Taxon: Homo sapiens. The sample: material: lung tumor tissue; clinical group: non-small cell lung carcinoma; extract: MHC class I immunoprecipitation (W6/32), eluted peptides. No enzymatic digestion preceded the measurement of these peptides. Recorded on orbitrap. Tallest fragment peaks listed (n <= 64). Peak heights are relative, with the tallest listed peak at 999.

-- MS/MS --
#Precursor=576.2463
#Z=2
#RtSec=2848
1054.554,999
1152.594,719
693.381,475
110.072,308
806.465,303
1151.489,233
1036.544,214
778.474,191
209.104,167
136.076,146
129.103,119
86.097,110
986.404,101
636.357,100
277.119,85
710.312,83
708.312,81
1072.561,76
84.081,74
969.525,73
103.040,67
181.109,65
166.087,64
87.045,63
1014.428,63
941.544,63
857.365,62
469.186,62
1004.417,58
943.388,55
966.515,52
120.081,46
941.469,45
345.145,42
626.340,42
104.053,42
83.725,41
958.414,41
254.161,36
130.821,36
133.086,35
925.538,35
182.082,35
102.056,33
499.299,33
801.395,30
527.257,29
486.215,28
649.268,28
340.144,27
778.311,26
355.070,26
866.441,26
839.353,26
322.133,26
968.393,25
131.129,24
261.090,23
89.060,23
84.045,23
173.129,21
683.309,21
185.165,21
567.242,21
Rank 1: HAMEKMEEF
Assignment confidence: confident
Calculated monoisotopic mass: 1150.4787 Da
Error: -0.6 ppm
Share of listed intensity explained: 28%
Cleavages seen: 6 of 8
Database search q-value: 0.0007
Measured neutral mass: 1150.478 Da
What each peak is: 166.09: y1, 683.31: y5, 943.39: y7, 1014.43: y8, 209.10: b2, 340.14: b3, 469.19: b4, 857.37: b7, 986.40: b8, 277.12: y2-H2O, 322.13: b3-H2O, 710.31: b6-H2O, 839.35: b7-H2O, 968.39: b8-H2O, 181.11: a2, 958.41: a8, 567.24: parent-H2O^2, 1151.49: parent, 84.05: E-H2O immonium, 84.08: K-NH3 immonium, 102.06: E immonium, 104.05: M immonium, 110.07: H immonium, 120.08: F immonium